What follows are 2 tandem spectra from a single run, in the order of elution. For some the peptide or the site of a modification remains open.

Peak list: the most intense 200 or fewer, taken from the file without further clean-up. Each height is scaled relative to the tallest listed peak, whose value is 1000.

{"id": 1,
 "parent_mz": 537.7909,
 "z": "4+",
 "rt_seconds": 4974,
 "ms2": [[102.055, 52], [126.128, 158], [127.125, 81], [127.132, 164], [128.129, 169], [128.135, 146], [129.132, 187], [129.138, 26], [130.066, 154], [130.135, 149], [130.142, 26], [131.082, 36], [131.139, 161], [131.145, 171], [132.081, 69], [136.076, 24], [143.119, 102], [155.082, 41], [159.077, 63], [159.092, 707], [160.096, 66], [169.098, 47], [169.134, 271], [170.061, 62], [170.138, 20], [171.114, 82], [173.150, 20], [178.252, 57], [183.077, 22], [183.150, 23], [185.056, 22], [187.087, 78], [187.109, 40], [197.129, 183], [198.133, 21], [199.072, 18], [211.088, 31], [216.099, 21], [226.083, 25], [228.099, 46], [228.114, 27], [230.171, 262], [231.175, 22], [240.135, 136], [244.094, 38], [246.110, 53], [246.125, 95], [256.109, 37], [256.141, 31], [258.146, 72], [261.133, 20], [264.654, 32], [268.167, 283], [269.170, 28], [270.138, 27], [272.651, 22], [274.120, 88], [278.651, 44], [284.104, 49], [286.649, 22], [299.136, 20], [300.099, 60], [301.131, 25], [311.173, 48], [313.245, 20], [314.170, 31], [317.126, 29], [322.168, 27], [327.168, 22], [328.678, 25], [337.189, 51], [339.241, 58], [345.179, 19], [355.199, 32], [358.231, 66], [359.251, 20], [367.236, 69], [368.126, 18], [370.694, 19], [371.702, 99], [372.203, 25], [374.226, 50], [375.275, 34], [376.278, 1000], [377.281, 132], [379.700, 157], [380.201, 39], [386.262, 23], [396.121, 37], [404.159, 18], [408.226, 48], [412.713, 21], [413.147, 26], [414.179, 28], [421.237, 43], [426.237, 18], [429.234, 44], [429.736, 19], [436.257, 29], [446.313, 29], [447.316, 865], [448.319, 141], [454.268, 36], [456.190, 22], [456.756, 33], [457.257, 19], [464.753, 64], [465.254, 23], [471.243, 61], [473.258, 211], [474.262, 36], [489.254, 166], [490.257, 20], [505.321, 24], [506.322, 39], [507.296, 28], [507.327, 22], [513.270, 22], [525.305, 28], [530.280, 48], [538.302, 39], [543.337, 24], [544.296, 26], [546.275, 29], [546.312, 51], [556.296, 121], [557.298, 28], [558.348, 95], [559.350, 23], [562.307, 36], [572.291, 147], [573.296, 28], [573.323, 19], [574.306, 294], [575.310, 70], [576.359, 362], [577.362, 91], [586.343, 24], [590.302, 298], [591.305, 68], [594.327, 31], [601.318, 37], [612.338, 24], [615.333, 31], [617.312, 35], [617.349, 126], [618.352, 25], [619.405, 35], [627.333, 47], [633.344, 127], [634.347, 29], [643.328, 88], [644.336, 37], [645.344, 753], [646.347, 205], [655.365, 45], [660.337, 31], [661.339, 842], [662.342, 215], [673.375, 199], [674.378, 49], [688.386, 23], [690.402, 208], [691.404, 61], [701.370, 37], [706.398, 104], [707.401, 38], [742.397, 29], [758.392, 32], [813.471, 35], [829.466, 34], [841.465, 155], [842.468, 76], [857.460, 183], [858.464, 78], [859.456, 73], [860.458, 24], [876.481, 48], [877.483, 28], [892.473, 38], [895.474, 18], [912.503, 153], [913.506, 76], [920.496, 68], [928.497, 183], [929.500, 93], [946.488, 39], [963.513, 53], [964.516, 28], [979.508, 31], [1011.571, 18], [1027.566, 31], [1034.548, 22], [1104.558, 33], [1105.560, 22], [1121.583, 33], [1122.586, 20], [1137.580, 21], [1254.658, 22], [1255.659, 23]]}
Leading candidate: [TMT6plex]-QDTAP[Oxidation]VAVSASWNEAK[TMT6plex]
Confidence: 0.60
Other possibilities: anything else, 0.40
Precursor neutral mass: 2147.134 Da
Identified fragments: 376.278 y1 +K[TMT6plex] | 447.316 y2 +A | 576.359 y3 +E | 690.402 y4 +N | 876.481 y5 +W | 963.513 y6 +S | 1034.548 y7 +A | 1121.583 y8 +S | 358.231 b1 +[TMT6plex]-Q | 473.258 b2 +D | 574.306 b3 +T | 645.344 b4 +A | 758.392 b5 +P[Oxidation] | 857.460 b6 +V | 928.497 b7 +A | 1027.566 b8 +V | 359.251 y1-17 | 558.348 y3-18 | 673.375 y4-17 | 337.189 y4-17^2 | 859.456 y5-17 | 946.488 y6-17 | 1104.558 y8-17 | 556.296 b3-18 | 627.333 b4-18 | 1254.658 b11-18 | 546.312 a3 | 617.349 a4 | 829.466 a6 | 131.082 internal-SA-28 | 143.119 internal-VA-28 | 159.077 internal-SA | 169.098 internal-VS-18 | 171.114 internal-VA | 187.109 internal-VS | 216.099 internal-NE-28 | 226.083 internal-NE-18 | 228.099 internal-SAS-18 | 240.135 internal-AVS-18 | 244.094 internal-NE | 246.110 internal-SAS | 246.125 internal-SW-28 | 256.109 internal-SW-18 | 258.146 internal-AVS | 274.120 internal-SW | 301.131 internal-WN | 345.179 internal-VSAS | 355.199 internal-AP[Oxidation]VA | 102.055 imm. E | 159.092 imm. W | 230.171 whole tag | 126.128 tag reporter | 127.125 tag reporter | 127.132 tag reporter | 128.129 tag reporter | 128.135 tag reporter | 129.132 tag reporter | 129.138 tag reporter | 130.135 tag reporter | 130.142 tag reporter | 131.139 tag reporter | 131.145 tag reporter | 160.096 imm. W M+1 | 231.175 whole tag M+1 | 377.281 y1 M+1 | 448.319 y2 M+1 | 474.262 b2 M+1 | 557.298 b3-18 M+1 | 559.350 y3-18 M+1 | 575.310 b3 M+1 | 577.362 y3 M+1 | 618.352 a4 M+1 | 646.347 b4 M+1 | 674.378 y4-17 M+1 | 691.404 y4 M+1 | 858.464 b6 M+1 | 860.458 y5-17 M+1 | 877.483 y5 M+1 | 929.500 b7 M+1 | 964.516 y6 M+1 | 1105.560 y8-17 M+1 | 1122.586 y8 M+1 | 1255.659 b11-18 M+1

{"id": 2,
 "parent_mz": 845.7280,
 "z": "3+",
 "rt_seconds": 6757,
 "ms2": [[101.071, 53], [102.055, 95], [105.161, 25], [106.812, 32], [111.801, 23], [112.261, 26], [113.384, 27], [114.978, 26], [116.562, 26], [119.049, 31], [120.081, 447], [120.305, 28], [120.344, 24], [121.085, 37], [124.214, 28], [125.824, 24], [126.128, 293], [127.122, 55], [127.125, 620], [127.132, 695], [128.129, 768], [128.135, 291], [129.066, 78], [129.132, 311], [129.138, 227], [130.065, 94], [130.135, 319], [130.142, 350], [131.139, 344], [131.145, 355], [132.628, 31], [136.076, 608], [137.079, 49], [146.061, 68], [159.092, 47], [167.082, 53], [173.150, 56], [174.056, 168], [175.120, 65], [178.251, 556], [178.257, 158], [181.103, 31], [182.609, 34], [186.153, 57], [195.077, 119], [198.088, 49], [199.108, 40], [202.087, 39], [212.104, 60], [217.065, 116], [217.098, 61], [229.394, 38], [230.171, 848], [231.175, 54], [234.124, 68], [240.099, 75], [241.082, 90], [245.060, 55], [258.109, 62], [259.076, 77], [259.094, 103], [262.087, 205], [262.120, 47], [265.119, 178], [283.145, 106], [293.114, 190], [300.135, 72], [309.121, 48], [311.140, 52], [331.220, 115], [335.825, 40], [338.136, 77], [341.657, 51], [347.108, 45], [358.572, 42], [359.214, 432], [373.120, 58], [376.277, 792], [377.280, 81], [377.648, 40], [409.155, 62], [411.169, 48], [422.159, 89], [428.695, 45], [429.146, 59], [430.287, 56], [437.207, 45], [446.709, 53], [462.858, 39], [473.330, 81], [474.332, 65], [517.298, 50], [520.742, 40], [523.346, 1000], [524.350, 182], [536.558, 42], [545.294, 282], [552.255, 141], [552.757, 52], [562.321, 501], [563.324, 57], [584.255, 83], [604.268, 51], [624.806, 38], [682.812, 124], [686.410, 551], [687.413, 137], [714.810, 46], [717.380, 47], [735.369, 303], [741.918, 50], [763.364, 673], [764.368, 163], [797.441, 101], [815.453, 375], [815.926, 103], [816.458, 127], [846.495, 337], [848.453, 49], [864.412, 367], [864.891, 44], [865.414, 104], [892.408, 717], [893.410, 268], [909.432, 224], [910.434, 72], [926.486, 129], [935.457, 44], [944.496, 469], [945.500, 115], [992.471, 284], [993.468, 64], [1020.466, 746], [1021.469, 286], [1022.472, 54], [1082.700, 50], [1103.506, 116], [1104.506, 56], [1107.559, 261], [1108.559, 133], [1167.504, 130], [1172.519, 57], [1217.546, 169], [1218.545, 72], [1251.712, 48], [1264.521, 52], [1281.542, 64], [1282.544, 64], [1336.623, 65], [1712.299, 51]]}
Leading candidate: [TMT6plex]-EWW[Dioxidation]EQM[Oxidation]NFYEEYFK[TMT6plex]
Confidence: 0.90
Modified residues: a TMT 6/10/11-plex tag on the N-terminus, dioxidation on W3, oxidation on M6 and a TMT 6/10/11-plex tag on K14; Matched intensity: 76%; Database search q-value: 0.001; Protein: Peptidoglycan-binding LysM (Dhaf_2242, B8FSR2); Precursor neutral mass: 2534.162 Da; Residues whose order the peaks leave open: none
Identified fragments: 376.277 y1 +K[TMT6plex] | 523.346 y2 +F | 686.410 y3 +Y | 815.453 y4 +E | 944.496 y5 +E | 1107.559 y6 +Y | 359.214 b1 +[TMT6plex]-E | 545.294 b2 +W | 763.364 b3 +W[Dioxidation] | 892.408 b4 +E | 1020.466 b5 +Q | 1167.504 b6 +M[Oxidation] | 1281.542 b7 +N | 797.441 y4-18 | 926.486 y5-18 | 1103.506 b6-64 | 1217.546 b7-64 | 1264.521 b7-17 | 331.220 a1 | 517.298 a2 | 735.369 a3 | 864.412 a4 | 992.471 a5 | 234.124 internal-NF-28 | 240.099 internal-EQ-18 | 241.082 internal-EE-18 | 258.109 internal-EQ | 259.094 internal-EE | 262.087 internal-M[Oxidation]N | 262.120 internal-NF | 265.119 internal-YE-28 | 283.145 internal-FY-28 | 293.114 internal-YE | 311.140 internal-FY | 409.155 internal-M[Oxidation]NF | 422.159 internal-YEE | 101.071 imm. Q | 102.055 imm. E | 120.081 imm. F | 136.076 imm. Y | 159.092 imm. W | 230.171 whole tag | 126.128 tag reporter | 127.122 tag reporter | 127.125 tag reporter | 127.132 tag reporter | 128.129 tag reporter | 128.135 tag reporter | 129.132 tag reporter | 129.138 tag reporter | 130.135 tag reporter | 130.142 tag reporter | 131.139 tag reporter | 131.145 tag reporter | 121.085 imm. F M+1 | 137.079 imm. Y M+1 | 231.175 whole tag M+1 | 377.280 y1 M+1 | 524.350 y2 M+1 | 687.413 y3 M+1 | 764.368 b3 M+1 | 816.458 y4 M+1 | 865.414 a4 M+1 | 893.410 b4 M+1 | 945.500 y5 M+1 | 993.468 a5 M+1 | 1021.469 b5 M+1 | 1022.472 b5 M+2 | 1104.506 b6-64 M+1 | 1108.559 y6 M+1 | 1218.545 b7-64 M+1 | 1282.544 b7 M+1

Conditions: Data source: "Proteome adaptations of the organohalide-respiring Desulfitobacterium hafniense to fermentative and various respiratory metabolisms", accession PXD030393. Sample source (organism): Desulfitobacterium hafniense DCB-2. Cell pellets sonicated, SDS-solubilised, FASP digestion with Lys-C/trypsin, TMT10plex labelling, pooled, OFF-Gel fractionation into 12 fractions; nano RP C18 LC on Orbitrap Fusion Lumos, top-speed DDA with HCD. Protease: trypsin. Instrument used: Orbitrap Fusion Lumos. Fragmentation used: HCD.